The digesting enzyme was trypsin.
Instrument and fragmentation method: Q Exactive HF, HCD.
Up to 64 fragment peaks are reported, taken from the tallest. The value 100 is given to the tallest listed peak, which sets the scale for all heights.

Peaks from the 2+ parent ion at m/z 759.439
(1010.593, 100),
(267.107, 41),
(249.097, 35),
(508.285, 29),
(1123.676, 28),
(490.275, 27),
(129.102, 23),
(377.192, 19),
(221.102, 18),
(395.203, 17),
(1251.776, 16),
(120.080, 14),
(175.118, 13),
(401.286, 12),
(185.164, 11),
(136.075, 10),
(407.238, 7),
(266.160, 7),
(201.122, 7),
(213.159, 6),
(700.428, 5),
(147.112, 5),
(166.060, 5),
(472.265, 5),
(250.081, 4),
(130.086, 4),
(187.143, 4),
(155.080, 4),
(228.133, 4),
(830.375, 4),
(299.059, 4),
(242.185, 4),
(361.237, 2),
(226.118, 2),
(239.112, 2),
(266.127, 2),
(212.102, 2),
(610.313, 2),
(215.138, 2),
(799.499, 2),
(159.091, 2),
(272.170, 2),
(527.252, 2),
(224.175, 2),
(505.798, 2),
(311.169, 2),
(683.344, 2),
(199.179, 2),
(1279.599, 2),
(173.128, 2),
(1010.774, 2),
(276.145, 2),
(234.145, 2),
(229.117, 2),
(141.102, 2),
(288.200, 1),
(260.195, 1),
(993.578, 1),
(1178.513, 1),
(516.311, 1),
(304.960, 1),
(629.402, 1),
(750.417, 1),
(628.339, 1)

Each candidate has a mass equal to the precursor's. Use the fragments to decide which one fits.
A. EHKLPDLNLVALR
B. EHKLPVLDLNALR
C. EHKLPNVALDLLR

Option C: EHKLPNVALDLLR. Matches among the b and y ions: 9 for A, 9 for B and 14 for C.

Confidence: 99%
Annotated peaks:
| m/z | ion |
|---|---|
| 1010.593 | y(9) |
| 267.107 | b(2) |
| 249.097 | b(2)-H2O |
| 508.285 | b(4) |
| 1123.676 | y(10) |
| 490.275 | b(4)-H2O |
| 377.192 | b(3)-H2O |
| 395.203 | b(3) |
| 1251.776 | y(11) |
| 175.118 | y(1) |
| 401.286 | y(3) |
| 266.160 | int HK |
| 201.122 | int LD-CO |
| 700.428 | y(6) |
| 242.185 | int KL |
| 239.112 | a(2) |
| 212.102 | int PN |
| 610.313 | int PNVALD |
| 799.499 | y(7) |
| 505.798 | y(9)^2 |
| 311.169 | int PNV |
| 229.117 | int LD |
| 288.200 | y(2) |
| 993.578 | y(9)-NH3 |
| 516.311 | y(4) |
| 629.402 | y(5) |